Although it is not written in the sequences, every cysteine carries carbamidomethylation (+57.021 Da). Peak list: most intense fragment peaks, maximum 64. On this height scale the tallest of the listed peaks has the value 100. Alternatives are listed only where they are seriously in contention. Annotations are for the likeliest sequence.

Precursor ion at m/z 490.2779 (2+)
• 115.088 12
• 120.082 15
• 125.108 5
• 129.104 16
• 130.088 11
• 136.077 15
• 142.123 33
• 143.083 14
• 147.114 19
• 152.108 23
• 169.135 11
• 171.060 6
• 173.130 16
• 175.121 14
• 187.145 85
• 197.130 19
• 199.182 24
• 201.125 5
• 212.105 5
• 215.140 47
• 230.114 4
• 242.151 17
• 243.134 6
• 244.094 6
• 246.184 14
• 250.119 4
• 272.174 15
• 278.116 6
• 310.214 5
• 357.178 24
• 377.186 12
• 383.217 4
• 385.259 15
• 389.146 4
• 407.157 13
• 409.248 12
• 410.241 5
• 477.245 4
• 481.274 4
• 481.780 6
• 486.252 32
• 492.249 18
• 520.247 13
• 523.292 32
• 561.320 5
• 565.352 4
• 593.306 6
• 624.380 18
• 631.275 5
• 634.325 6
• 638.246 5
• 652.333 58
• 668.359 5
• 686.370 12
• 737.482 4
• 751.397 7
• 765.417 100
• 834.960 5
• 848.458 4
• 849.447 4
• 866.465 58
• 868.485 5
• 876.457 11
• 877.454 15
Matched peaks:
129.104 → y_1-H2O
130.088 → y_1-NH3
136.077 → immonium Y
147.114 → y_1
187.145 → a_2
197.130 → b_2-H2O
215.140 → b_2
243.134 → internal-LE
244.094 → internal-EN
246.184 → y_2
250.119 → internal-NY-CO
278.116 → internal-NY
310.214 → b_3-H2O
357.178 → internal-LEN
377.186 → internal-NYV
383.217 → y_6(2+)
389.146 → internal-ENY-H2O
407.157 → internal-ENY
409.248 → y_3
481.274 → p-H2O(2+)
520.247 → internal-LENY
523.292 → y_4
634.325 → y_5-H2O
652.333 → y_5
765.417 → y_6
848.458 → y_7-H2O
849.447 → y_7-NH3
866.465 → y_7
Hits:
* LTLENYVK (99%)
Modifications: none
Molecular formula: C45H74N10O14
Monoisotopic mass: 978.5386 Da
Precursor mass error: +2.7 ppm
Intensity explained: 60%
Protein: Polypeptide N-acetylgalactosaminyltransferase 13 (GALNT13, Q8IUC8)
Residues: 164-171
Neutral mass: 978.541 Da

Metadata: Species of origin: Homo sapiens. For digestion, trypsin was used. How were the ions fragmented? By HCD.